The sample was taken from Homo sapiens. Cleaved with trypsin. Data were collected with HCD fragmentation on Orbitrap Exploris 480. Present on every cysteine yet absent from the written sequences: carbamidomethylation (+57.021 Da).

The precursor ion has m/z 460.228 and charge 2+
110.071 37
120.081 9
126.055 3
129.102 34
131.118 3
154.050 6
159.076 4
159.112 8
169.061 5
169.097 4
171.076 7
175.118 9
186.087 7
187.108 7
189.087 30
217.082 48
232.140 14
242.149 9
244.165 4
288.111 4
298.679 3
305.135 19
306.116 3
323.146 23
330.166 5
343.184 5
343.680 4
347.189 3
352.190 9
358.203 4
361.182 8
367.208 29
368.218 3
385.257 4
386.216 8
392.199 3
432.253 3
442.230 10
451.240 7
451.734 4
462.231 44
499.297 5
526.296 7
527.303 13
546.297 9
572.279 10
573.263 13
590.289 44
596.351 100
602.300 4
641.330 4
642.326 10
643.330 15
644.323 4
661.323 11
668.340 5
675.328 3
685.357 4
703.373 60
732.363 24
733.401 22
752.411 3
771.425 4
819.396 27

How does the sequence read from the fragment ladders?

The precursor's neutral mass is 918.441 Da, given m/z 460.228 and charge 2+.

y series, C-terminal end first, starting from the mass of water plus a proton (19.018):
y1 175.118: +156.100 = R
y2 232.140: +57.022 = G
y3 361.182: +129.042 = E
y4 462.231: +101.049 = T
y5 590.289: +128.058 = Q
y6 703.373: +113.084 = L/I
The last y ion falls 216.08 short of MH+, which corresponds to maybe D + T, or E + S; order not shown

From the N-terminus, the b series, with one proton (1.007) as its origin:
b2 217.082: +216.075 = maybe D + T, or E + S; order not shown
b3 330.166: +113.084 = L/I

Partial sequence: <gap 216.075>LQTEGR. Each L may be isoleucine.

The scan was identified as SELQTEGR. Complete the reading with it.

- SE: calculated 216.075, observed 216.075
The whole peptide comes to 918.441 Da, against 918.441 measured.

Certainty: 0.99
Annotated peaks: 175.118 is y1+, 232.140 is y2+, 361.182 is y3+, 462.231 is y4+, 590.289 is y5+, 703.373 is y6+, 352.190 is y6++, 217.082 is b2+, 330.166 is b3+, 572.279 is y5-H2O+, 573.263 is y5-NH3+, 685.357 is y6-H2O+, 343.184 is y6-H2O++, 343.680 is y6-NH3++, 189.087 is a2+